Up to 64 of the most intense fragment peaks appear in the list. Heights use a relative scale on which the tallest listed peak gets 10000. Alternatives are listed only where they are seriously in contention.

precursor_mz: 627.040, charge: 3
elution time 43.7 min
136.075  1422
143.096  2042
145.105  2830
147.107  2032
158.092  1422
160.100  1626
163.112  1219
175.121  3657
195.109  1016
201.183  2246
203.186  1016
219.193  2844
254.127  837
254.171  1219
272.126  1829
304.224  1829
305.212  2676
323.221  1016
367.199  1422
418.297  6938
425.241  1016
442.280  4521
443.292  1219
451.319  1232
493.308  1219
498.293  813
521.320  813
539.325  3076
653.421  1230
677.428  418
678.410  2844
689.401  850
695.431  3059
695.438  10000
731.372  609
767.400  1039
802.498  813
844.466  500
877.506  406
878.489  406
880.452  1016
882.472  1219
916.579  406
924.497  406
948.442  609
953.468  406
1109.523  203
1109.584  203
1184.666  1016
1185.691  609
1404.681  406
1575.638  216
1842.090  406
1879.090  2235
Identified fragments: 175.121 y1 +R, 442.280 y4 +PGL, 695.431 y6 +PR, 418.297 b1 +[+304.2054]-L, 689.401 b4 +PSS, 802.498 b5 +L, 1184.666 b9, 158.092 y1-NH3, 678.410 y6-NH3, 272.126 int PSS, 498.293 int PSSLL, 521.320 int PRPGL, 305.212 intact tag
Best hit: [+304.2054]-LPSSLLGPDPRPGLR (90%)
Modified residues: an iTRAQ 8-plex tag on the N-terminus
Chemical formula: C77[13C]7H143N24[15N]O23
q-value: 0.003
From protein: LEM domain-containing protein 2 (LEMD2, Q8NC56)
Residues: 172-186
Protein's organism: Homo sapiens
Neutral mass: 1878.098 Da
Stretches of unproven order: P2-S4, L6-D9, P10-R11, P12-L14

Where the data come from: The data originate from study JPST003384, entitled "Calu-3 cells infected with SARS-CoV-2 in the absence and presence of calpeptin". In terms of species, the sample is from Homo sapiens. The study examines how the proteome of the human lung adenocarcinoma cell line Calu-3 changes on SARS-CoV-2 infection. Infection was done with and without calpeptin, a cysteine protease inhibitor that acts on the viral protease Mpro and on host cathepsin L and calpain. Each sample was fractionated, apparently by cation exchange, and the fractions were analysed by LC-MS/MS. Conditions of this sample: strain: Calu-3; material: cells. Protease used: trypsin. The experiment used TripleTOF 5600 as its mass spectrometer.